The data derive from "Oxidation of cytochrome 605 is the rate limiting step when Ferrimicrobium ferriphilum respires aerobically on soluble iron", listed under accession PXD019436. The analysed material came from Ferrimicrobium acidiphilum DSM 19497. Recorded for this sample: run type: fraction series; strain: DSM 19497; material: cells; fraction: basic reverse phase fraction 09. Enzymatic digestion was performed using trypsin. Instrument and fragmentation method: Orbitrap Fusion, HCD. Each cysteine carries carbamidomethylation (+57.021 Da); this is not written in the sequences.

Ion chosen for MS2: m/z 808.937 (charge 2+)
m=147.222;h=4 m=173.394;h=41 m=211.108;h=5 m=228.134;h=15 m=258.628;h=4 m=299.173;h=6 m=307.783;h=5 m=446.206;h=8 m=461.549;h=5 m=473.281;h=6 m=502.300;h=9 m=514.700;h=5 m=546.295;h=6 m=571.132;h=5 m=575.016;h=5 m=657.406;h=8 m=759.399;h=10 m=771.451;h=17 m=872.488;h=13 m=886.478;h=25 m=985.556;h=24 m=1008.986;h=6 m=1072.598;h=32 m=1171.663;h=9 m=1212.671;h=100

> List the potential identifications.
LGQM[+15.9949]VSLLEQGQAVK
Estimated confidence: 0.99

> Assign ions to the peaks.
502.30 (y5), 759.40 (y7), 872.49 (y8), 985.56 (y9), 1072.60 (y10), 1171.66 (y11), 299.17 (b3), 446.21 (b4)

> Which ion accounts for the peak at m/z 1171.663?
m/z 1171.663 represents y11, namely the last 11 residues (VSLLEQGQAVK), charge 1+.

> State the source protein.
Arginine--tRNA ligase (argS, A0A0D8FYN6), residues 351 to 365.